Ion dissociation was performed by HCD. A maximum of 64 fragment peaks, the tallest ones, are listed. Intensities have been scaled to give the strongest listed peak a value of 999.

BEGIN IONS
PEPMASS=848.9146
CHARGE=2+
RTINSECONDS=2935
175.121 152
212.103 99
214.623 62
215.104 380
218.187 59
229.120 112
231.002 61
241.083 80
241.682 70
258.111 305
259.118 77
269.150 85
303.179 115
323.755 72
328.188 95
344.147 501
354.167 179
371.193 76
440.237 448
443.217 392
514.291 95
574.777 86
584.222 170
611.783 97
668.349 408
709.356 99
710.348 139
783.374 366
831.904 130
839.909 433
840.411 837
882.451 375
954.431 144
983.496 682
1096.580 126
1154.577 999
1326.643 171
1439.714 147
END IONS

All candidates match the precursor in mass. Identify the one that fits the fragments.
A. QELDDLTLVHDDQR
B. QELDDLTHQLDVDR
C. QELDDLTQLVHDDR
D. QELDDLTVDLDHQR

QELDDLTVDLDHQR, labeled D. Count the b and y ions that match: 9 for A, 8 for B, 8 for C and 12 for D.

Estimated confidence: 99%
Fragment assignments:
m/z 175.121: y1
m/z 303.179: y2
m/z 440.237: y3
m/z 668.349: y5
m/z 783.374: y6
m/z 882.451: y7
m/z 983.496: y8
m/z 1096.580: y9
m/z 1326.643: y11
m/z 1439.714: y12
m/z 258.111: b2
m/z 371.193: b3
m/z 241.083: b2-NH3
m/z 354.167: b3-NH3
m/z 584.222: b5-NH3
m/z 839.909: precursor-H2O++
m/z 840.411: precursor-NH3++
m/z 215.104: int(VD)
m/z 229.120: int(LD)
m/z 328.188: int(VDL)
m/z 344.147: int(LDD)
m/z 443.217: int(VDLD)